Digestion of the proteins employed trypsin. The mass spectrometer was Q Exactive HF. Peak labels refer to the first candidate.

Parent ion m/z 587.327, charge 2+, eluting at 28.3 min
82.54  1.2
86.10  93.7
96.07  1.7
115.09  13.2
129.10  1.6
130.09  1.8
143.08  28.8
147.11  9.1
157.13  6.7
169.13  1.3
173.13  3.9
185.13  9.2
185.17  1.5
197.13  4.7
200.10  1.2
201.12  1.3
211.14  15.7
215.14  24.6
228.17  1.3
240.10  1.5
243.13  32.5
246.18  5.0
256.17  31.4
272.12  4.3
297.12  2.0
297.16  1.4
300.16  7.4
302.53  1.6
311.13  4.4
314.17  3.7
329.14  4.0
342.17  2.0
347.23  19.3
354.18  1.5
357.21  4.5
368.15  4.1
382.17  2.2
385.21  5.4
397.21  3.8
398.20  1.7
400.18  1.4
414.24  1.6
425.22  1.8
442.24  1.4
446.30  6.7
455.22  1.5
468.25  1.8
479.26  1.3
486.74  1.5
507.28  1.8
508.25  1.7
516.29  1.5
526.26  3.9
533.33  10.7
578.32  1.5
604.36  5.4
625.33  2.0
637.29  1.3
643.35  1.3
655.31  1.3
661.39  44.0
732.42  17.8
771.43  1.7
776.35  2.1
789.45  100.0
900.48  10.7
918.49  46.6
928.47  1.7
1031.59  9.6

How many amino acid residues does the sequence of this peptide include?
Number of residues: 13.

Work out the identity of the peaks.
y1 +K (147.11) | y2 +V (246.18) | y3 +T (347.23) | y4 +V (446.30) | y5 +S (533.33) | y6 +A (604.36) | y7 +G (661.39) | y8 +A (732.42) | y9 +G (789.45) | y10 +E (918.49) | y11 +L (1031.59) | y11 2+ (516.29) | b2 +AA (143.08) | b3 +L (256.17) | b4 +E (385.21) | b11 (928.47) | y1-H2O (129.10) | y1-NH3 (130.09) | y9-H2O (771.43) | y10-H2O (900.48) | y11-H2O 2+ (507.28) | a2 (115.09) | a3 (228.17) | a4 (357.21) | p-H2O 2+ (578.32) | int(AL-CO) (157.13) | int(VT-CO) (173.13) | int(AL) (185.13) | int(AGA) (200.10) | int(VT) (201.12) | int(LE-CO) (215.14) | int(LE) (243.13) | int(LEG) (300.16) | int(ALE) (314.17) | imm. L/I (86.10)

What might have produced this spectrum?
1. AALEGAGASVTVK [very high]